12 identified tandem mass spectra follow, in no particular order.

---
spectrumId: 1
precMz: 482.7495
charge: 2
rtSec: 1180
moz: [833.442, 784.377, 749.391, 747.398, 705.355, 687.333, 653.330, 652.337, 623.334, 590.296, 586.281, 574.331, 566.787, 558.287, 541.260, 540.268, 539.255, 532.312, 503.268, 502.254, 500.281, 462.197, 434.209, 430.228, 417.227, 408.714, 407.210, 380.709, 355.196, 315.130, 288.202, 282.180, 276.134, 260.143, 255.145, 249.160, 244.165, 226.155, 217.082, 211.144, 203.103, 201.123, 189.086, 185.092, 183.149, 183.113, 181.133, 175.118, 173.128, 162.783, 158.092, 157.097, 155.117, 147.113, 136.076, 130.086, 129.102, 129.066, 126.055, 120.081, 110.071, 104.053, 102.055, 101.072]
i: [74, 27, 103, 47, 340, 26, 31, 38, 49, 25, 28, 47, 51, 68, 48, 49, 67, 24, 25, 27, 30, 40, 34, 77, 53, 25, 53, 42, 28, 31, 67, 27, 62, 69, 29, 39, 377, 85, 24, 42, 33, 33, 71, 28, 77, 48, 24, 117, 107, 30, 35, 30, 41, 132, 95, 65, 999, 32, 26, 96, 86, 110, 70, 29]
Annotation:
147.113,y1 +K
244.165,y2 +P
430.228,y4 +GE
558.287,y5 +Q
705.355,y6 +F
833.442,y7 +K
417.227,y7 2+
260.143,b2 +MK
407.210,b3 +F
129.102,y1-H2O
130.086,y1-NH3
226.155,y2-H2O
355.196,y3-H2O
541.260,y5-NH3
408.714,y7-NH3 2+
315.130,int. QGE
462.197,int. FQGE
101.072,Q immonium
102.055,E immonium
104.053,M immonium
120.081,F immonium
Peptide: MKFQGEPK, 99%
PTMs: none
Error: -0.4 ppm
Share of listed intensity explained: 59%
Measured neutral mass: 963.484 Da

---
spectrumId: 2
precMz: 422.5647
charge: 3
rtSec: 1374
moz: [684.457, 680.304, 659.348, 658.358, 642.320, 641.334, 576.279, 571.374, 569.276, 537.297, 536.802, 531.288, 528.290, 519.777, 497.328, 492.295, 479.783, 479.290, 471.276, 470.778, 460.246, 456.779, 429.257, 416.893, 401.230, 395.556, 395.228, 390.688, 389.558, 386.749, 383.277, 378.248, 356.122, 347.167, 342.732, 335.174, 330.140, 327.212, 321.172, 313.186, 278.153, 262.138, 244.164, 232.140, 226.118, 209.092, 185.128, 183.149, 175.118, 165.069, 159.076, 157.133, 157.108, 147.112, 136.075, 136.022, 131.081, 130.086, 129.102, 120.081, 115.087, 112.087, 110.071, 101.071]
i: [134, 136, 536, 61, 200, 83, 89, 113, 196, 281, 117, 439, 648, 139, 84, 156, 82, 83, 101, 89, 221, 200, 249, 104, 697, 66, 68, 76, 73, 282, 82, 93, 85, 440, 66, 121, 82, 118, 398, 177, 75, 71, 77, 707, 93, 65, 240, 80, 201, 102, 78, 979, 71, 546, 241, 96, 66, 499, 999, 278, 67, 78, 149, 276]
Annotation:
147.112,y1 +K
262.138,y2 +D
383.277,b3 +RLL
327.212,b5 2+ +NR
429.257,b7 2+ +FG
129.102,y1-H2O
130.086,y1-NH3
401.230,prec-CH4SO 3+
416.893,prec-NH3 3+
112.087,R-NH3 immonium
120.081,F immonium
Peptide: RLLNRFGM(ox)DK, 90%
PTMs: oxidation on M8
Error: +1.0 ppm
Share of listed intensity explained: 27%
Measured neutral mass: 1264.672 Da

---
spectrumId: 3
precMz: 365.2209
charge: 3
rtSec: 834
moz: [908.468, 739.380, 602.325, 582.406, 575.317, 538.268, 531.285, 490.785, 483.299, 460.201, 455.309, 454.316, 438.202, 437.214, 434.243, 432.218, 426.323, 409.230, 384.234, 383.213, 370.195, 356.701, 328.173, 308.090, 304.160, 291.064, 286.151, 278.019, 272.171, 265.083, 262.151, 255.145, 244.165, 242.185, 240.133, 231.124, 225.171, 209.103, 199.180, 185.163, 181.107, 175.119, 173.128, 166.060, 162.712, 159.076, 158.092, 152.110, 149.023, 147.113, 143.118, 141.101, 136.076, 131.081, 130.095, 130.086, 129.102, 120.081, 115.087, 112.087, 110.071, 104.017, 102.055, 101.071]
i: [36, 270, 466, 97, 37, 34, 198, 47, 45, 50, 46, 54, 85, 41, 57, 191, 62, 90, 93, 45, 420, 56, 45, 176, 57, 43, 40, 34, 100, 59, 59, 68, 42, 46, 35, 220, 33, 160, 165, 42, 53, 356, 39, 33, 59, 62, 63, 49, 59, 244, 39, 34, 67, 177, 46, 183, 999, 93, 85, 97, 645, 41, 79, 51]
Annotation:
175.119,y1 +R
304.160,y2 +E
432.218,y3 +Q
531.285,y4 +V
602.325,y5 +A
739.380,y6 +H
370.195,y6 2+
434.243,y7 2+ +K
490.785,y8 2+ +I
158.092,y1-NH3
286.151,y2-H2O
199.180,a2
101.071,Q immonium
102.055,E immonium
110.071,H immonium
112.087,R-NH3 immonium
Peptide: LIKHAVQER, 99%
PTMs: none
Error: +0.5 ppm
Share of listed intensity explained: 42%
Measured neutral mass: 1092.641 Da

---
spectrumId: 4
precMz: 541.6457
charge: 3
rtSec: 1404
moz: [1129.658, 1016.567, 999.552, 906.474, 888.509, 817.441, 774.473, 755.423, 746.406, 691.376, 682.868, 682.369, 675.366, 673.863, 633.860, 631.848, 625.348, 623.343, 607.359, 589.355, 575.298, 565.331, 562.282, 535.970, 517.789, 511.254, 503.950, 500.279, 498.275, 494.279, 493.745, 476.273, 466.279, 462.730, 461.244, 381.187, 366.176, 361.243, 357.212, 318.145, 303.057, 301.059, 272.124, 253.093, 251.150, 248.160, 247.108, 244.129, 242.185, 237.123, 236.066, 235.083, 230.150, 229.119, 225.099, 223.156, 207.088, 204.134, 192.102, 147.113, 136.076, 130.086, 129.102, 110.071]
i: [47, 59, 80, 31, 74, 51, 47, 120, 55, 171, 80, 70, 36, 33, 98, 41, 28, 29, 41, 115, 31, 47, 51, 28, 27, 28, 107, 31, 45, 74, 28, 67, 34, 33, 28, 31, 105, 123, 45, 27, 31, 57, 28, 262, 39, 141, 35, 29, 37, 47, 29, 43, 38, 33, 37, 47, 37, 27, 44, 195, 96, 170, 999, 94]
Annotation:
147.113,y1 +K
248.160,y2 +T
361.243,y3 +L
476.273,y4 +D
589.355,y5 +L
774.473,y7 +GK
888.509,y8 +N
1016.567,y9 +Q
1129.658,y10 +I
565.331,y10 2+
633.860,y11 2+ +H
691.376,y12 2+ +D
755.423,y13 2+ +K
503.950,y13 3+
242.185,b2 +IK
357.212,b3 +D
494.279,b4 +H
607.359,b5 +I
906.474,b8 +QNG
517.789,b9 2+ +K
631.848,b11 2+ +LD
129.102,y1-H2O
130.086,y1-NH3
230.150,y2-H2O
999.552,y9-NH3
500.279,y9-NH3 2+
625.348,y11-NH3 2+
682.369,y12-H2O 2+
682.868,y12-NH3 2+
746.406,y13-H2O 2+
466.279,a4
535.970,prec-NH3 3+
223.156,int. HI-CO
225.099,int. DH-CO
229.119,int. LD
244.129,int. KD
251.150,int. HI
253.093,int. DH
366.176,int. DHI
381.187,int. KDH
110.071,H immonium
Peptide: IKDHIQNGKLDLTK, 99%
PTMs: none
Error: +0.1 ppm
Share of listed intensity explained: 82%
Measured neutral mass: 1621.915 Da

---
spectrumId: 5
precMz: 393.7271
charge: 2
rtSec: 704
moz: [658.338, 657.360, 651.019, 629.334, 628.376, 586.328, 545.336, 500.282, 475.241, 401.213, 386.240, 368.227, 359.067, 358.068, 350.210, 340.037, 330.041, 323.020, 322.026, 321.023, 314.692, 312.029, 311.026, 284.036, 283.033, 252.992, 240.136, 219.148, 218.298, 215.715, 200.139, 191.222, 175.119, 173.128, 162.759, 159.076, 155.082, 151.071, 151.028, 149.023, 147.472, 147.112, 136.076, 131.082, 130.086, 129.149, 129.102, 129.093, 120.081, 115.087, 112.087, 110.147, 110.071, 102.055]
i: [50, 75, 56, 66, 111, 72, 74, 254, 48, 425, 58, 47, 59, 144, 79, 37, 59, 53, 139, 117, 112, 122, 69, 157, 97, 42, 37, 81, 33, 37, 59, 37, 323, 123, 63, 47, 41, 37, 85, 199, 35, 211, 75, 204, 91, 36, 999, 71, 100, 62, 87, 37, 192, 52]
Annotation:
175.119,y1 +R
401.213,y3 +PE
500.282,y4 +V
628.376,y5 +K
314.692,y5 2+
350.210,y6 2+ +A
159.076,b2 +SA
386.240,b4 +KV
368.227,b4-H2O
131.082,a2
102.055,E immonium
112.087,R-NH3 immonium
Peptide: SAKVPER, 95%
PTMs: none
Error: +0.1 ppm
Share of listed intensity explained: 30%
Measured neutral mass: 785.440 Da

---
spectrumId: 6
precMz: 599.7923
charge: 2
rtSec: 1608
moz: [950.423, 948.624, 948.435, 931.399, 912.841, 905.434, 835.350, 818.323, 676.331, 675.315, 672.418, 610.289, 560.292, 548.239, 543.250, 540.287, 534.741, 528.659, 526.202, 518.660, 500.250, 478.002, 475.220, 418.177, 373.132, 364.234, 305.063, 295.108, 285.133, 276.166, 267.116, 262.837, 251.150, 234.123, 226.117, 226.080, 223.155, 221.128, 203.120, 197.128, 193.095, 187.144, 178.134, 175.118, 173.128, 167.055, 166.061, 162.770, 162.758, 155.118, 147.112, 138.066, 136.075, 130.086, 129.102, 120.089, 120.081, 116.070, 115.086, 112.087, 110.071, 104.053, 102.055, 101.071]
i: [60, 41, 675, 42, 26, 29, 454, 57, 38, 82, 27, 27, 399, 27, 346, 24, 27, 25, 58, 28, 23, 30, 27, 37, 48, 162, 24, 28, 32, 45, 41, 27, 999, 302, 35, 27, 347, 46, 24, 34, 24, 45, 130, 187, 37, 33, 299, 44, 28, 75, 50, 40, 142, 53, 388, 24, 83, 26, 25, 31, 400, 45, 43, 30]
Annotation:
175.118,y1 +R
276.166,y2 +T
560.292,y4 +HF
675.315,y5 +D
835.350,y6 +C(cam)
418.177,y6 2+
948.435,y7 +I
543.250,y8 2+ +H
251.150,b2 +LH
364.234,b3 +I
818.323,y6-NH3
931.399,y7-NH3
534.741,y8-NH3 2+
223.155,a2
285.133,int. HF
526.202,int. HIC(cam)D
110.071,H immonium
112.087,R-NH3 immonium
120.081,F immonium
Peptide: LHIC(cam)DHFTR, 99%
PTMs: carbamidomethylation on C4
Error: -1.1 ppm
Share of listed intensity explained: 63%
Measured neutral mass: 1197.570 Da

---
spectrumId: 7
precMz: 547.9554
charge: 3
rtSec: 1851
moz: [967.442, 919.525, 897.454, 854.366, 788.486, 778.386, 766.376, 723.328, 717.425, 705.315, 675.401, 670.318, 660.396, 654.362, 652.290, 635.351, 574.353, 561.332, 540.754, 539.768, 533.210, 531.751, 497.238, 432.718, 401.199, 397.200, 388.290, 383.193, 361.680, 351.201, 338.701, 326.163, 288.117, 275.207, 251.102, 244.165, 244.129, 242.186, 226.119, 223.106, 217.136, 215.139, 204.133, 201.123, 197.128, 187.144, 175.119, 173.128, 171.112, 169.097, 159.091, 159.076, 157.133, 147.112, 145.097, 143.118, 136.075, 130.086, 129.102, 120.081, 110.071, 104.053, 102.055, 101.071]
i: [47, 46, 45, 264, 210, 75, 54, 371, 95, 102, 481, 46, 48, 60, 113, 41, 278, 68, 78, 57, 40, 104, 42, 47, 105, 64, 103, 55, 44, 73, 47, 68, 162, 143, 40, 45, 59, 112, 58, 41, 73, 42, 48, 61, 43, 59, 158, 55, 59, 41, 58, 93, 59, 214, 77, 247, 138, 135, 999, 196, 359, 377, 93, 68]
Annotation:
147.112,y1 +K
275.207,y2 +K
388.290,y3 +L
574.353,y5 +GE
675.401,y6 +T
788.486,y7 +L
919.525,y8 +M
244.129,b2 +KD
652.290,b6
723.328,b7 +A
854.366,b8 +M
129.102,y1-H2O
130.086,y1-NH3
226.119,b2-H2O
705.315,b7-H2O
159.076,int. TG
187.144,int. LT-CO
197.128,int. LT-H2O
215.139,int. LT
242.186,int. LK
288.117,int. TGE
401.199,int. LTGE
102.055,E immonium
104.053,M immonium
136.075,Y immonium
Peptide: KDYTSGAMLTGELKK, 99%
PTMs: none
Error: +0.0 ppm
Share of listed intensity explained: 62%
Measured neutral mass: 1640.844 Da

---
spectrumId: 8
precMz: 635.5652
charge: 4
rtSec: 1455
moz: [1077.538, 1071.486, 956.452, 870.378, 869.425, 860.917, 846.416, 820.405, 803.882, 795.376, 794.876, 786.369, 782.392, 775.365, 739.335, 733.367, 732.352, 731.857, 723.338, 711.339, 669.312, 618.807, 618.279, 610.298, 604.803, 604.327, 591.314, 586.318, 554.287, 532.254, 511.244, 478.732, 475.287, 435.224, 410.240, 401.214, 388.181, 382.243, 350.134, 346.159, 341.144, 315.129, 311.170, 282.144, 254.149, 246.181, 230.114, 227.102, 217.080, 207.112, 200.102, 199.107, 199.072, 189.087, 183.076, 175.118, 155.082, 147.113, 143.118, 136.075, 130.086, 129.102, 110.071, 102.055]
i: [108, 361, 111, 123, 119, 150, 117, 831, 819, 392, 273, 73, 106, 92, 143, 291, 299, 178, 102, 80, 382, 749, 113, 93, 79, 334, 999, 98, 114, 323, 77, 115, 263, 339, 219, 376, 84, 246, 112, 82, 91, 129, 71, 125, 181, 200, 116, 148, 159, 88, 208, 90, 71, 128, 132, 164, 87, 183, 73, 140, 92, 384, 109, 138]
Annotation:
147.113,y1 +K
246.181,y2 +V
475.287,y4 +TQ
604.327,y5 +E
733.367,y6 +E
820.405,y7 +S
1077.538,y10 +SGL
388.181,b4
554.287,b10 2+
618.807,b11 2+ +E
731.857,b13 2+ +PE
775.365,b14 2+ +S
803.882,b15 2+ +G
129.102,y1-H2O
130.086,y1-NH3
586.318,y5-H2O
610.298,b11-NH3 2+
723.338,b13-NH3 2+
794.876,b15-H2O 2+
795.376,b15-NH3 2+
189.087,int. ES-CO
199.072,int. ES-H2O
199.107,int. EP-CO
200.102,int. AQ
217.080,int. ES
227.102,int. EP
230.114,int. TQ
102.055,E immonium
110.071,H immonium
732.352,b13 2+ 13C
Peptide: GSKDHNIRAQEPESGLSEETQVK, 99%
PTMs: none
Error: +0.3 ppm
Share of listed intensity explained: 54%
Measured neutral mass: 2538.232 Da

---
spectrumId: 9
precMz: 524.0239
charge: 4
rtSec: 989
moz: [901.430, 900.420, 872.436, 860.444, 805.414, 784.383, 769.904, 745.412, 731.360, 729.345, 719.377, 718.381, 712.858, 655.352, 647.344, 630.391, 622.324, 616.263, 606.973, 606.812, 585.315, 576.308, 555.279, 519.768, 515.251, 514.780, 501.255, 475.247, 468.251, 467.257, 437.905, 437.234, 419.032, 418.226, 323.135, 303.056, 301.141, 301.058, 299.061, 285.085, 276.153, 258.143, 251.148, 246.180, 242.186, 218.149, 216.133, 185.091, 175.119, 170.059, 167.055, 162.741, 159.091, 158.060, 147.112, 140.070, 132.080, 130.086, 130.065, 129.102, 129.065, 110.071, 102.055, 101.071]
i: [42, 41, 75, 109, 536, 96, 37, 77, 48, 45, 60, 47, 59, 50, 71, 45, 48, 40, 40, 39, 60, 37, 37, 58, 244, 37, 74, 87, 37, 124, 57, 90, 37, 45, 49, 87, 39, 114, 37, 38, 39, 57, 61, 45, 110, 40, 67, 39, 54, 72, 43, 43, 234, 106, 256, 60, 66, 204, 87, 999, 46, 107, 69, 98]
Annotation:
147.112,y1 +K
276.153,y2 +E
418.226,y4 +AA
475.247,y5 +G
655.352,y12 2+
437.234,y12 3+
712.858,y13 2+ +D
784.383,b7
129.102,y1-H2O
130.086,y1-NH3
258.143,y2-H2O
130.065,y2-NH3 2+
323.135,b3-H2O
185.091,a2
519.768,prec-NH3 4+
101.071,Q immonium
102.055,E immonium
110.071,H immonium
Peptide: (pyro)-QTQSKIDVHRKENAGAAEK, 90%
PTMs: cyclisation to pyroglutamate on the N-terminus
Error: +0.2 ppm
Share of listed intensity explained: 42%
Measured neutral mass: 2092.066 Da

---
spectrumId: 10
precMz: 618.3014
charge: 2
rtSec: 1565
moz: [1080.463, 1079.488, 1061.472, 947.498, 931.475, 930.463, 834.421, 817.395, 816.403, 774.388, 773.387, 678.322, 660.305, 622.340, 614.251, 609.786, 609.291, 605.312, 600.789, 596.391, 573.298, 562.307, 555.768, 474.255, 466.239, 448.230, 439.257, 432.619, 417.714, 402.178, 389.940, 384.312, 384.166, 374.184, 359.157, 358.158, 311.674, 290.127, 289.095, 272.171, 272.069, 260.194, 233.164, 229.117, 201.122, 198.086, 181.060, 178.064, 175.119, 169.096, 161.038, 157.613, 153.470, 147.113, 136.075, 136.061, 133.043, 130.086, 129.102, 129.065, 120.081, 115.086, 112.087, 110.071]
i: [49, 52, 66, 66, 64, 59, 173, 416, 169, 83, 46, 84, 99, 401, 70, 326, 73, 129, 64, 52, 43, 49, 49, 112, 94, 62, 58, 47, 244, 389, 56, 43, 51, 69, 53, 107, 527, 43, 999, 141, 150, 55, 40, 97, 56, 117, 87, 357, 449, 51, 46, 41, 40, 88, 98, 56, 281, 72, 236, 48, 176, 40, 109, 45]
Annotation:
175.119,y1 +R
622.340,y5
311.674,y5 2+
834.421,y7 +PD
417.714,y7 2+
947.498,y8 +L
474.255,y8 2+
289.095,b2 +C(cam)Q
402.178,b3 +L
614.251,b5 +PD
1061.472,b9
605.312,y5-NH3
816.403,y7-H2O
817.395,y7-NH3
930.463,y8-NH3
272.069,b2-NH3
384.166,b3-H2O
133.043,a1
374.184,a3
609.291,prec-H2O 2+
609.786,prec-NH3 2+
448.230,int. GSFR
660.305,int. PDGSFR
112.087,R-NH3 immonium
120.081,F immonium
931.475,y8-NH3 13C
Peptide: C(cam)QLPDGSFRR, 90%
PTMs: carbamidomethylation on C1
Error: +0.5 ppm
Share of listed intensity explained: 67%
Measured neutral mass: 1234.588 Da

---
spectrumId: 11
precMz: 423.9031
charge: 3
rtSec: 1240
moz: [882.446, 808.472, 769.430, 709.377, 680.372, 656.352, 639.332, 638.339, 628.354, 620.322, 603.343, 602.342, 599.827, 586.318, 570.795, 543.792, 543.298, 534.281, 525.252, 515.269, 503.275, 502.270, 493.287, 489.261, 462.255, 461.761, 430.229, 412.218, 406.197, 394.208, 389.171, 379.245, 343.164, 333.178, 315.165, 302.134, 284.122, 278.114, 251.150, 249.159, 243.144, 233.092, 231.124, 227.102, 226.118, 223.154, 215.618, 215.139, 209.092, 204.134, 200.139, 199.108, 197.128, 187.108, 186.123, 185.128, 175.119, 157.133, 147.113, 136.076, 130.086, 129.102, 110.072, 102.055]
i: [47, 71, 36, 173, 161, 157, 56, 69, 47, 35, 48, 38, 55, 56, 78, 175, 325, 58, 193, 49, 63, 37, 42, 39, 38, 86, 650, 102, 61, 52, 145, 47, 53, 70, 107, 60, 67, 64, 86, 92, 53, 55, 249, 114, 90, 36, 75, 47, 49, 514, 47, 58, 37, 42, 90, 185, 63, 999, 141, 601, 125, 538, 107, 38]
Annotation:
147.113,y1 +K
204.134,y2 +G
333.178,y3 +E
430.229,y4 +P
215.618,y4 2+
680.372,y6 +HL
808.472,y7 +K
461.761,y8 2+ +N
543.298,y9 2+ +Y
599.827,y10 2+ +L
185.128,b2 +AL
129.102,y1-H2O
130.086,y1-NH3
186.123,y2-H2O
187.108,y2-NH3
315.165,y3-H2O
412.218,y4-H2O
534.281,y9-H2O 2+
709.377,b6-H2O
157.133,a2
199.108,int. PE-CO
209.092,int. PE-H2O
223.154,int. HL-CO
227.102,int. PE
243.144,int. NK
251.150,int. HL
278.114,int. YN
284.122,int. PEG
379.245,int. KHL
493.287,int. NKHL
102.055,E immonium
110.072,H immonium
136.076,Y immonium
Peptide: ALYNKHLPEGK, 99%
PTMs: none
Error: -0.2 ppm
Share of listed intensity explained: 72%
Measured neutral mass: 1268.687 Da

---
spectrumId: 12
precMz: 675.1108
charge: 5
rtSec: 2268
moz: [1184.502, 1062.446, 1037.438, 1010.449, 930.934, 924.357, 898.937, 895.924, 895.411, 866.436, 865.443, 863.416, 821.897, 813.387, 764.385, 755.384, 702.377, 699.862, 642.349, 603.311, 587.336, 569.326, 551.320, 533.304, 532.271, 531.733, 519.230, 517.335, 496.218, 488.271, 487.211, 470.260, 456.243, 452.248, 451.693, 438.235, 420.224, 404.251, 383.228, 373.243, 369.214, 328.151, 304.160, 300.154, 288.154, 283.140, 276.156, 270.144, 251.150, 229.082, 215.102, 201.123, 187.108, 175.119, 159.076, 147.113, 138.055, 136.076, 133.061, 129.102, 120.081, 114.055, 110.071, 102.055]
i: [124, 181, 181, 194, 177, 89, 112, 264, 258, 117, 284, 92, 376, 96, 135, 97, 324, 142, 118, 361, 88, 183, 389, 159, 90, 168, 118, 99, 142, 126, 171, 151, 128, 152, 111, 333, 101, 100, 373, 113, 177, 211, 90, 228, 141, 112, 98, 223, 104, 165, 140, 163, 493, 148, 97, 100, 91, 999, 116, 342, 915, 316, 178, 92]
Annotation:
147.113,y1 +K
276.156,y2 +E
404.251,y3 +K
517.335,y4 +L
642.349,y11 2+
699.862,y12 2+ +D
764.385,y13 2+ +E
821.897,y14 2+ +D
895.411,y15 2+ +M(ox)
930.934,y16 2+ +A
114.055,b1 +(ac)-A
229.082,b2 +D
328.151,b3 +V
129.102,y1-H2O
755.384,y13-H2O 2+
813.387,y14-NH3 2+
863.416,y15-CH4SO 2+
898.937,y16-CH4SO 2+
300.154,a3
102.055,E immonium
110.071,H immonium
120.081,F immonium
Peptide: (ac)-ADVLDLHEAGGEDFAM(ox)DEDGDESIHKLKEK, 90%
PTMs: acetylation on the N-terminus and oxidation on M16
Error: +0.9 ppm
Share of listed intensity explained: 35%
Measured neutral mass: 3370.518 Da

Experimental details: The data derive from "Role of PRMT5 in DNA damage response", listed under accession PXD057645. This one is from Homo sapiens. The study examines PRMT5, a symmetric arginine dimethyltransferase, and its interacting nuclear and mitochondrial proteins in human cells, and evaluates arginine methylation of these partners. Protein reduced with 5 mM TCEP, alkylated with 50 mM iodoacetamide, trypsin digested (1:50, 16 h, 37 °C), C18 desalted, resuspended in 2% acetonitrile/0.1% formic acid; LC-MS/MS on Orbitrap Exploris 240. Conditions of this sample: treatment: untreated. Cleavage enzyme: trypsin. Measured on Orbitrap Exploris 240 (HCD).